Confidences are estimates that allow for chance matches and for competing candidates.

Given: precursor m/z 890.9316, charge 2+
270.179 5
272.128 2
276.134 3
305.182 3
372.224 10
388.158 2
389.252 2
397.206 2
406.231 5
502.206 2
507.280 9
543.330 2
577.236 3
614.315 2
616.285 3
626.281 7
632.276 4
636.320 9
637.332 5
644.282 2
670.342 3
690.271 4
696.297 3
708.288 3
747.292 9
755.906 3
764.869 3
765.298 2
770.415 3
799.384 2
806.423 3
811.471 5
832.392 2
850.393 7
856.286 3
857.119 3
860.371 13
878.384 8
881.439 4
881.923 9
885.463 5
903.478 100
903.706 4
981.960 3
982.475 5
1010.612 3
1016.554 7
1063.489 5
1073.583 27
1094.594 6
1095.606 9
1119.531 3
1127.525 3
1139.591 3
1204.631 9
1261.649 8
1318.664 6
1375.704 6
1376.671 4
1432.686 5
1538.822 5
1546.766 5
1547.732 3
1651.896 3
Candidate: SFGGGGGGMGLPGLETTASK
Confidence in the match: 99%
Formula: C75H121N21O27S; Intensity explained: 68%; Bonds covered: 15 of 19; Organism: Myxococcus xanthus; Order taken from the database: S1-F2, G13-L14, S19-K20
Matched peaks:
270.179 5 none
272.128 2 none
276.134 3 none
305.182 3 y3
372.224 10 none
388.158 2 b5-H2O
389.252 2 none
397.206 2 int. PGLE
406.231 5 y4
502.206 2 b7-H2O
507.280 9 y5
543.330 2 none
577.236 3 b8
614.315 2 none
616.285 3 none
626.281 7 none
632.276 4 none
636.320 9 y6
637.332 5 none
644.282 2 none
670.342 3 none
690.271 4 b9-H2O
696.297 3 none
708.288 3 b9
747.292 9 b10-H2O
755.906 3 none
764.869 3 y18-H2O^2+
765.298 2 b10
770.415 3 none
799.384 2 none
806.423 3 y8
811.471 5 none
832.392 2 none
850.393 7 a11
856.286 3 none
857.119 3 none
860.371 13 b11-H2O
878.384 8 b11
881.439 4 none
881.923 9 precursor-H2O^2+
885.463 5 y9-H2O
903.478 100 y9
903.706 4 none
981.960 3 none
982.475 5 none
1010.612 3 none
1016.554 7 y10
1063.489 5 none
1073.583 27 y11
1094.594 6 none
1095.606 9 none
1119.531 3 none
1127.525 3 b14-H2O
1139.591 3 none
1204.631 9 y12
1261.649 8 y13
1318.664 6 y14
1375.704 6 y15
1376.671 4 none
1432.686 5 y16
1538.822 5 none
1546.766 5 y18
1547.732 3 b18
1651.896 3 none

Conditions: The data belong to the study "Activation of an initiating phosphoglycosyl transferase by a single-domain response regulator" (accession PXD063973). Material from Myxococcus xanthus DK 1622 was analysed. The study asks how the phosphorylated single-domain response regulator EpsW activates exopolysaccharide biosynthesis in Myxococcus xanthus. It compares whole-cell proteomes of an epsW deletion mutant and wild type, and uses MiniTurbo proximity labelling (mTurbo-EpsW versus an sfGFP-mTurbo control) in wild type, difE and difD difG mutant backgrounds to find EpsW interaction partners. Conditions of this sample: strain: DK1622 background; material: cells. Protein digestion was performed with trypsin. Run on Orbitrap Exploris 480, fragmented with HCD.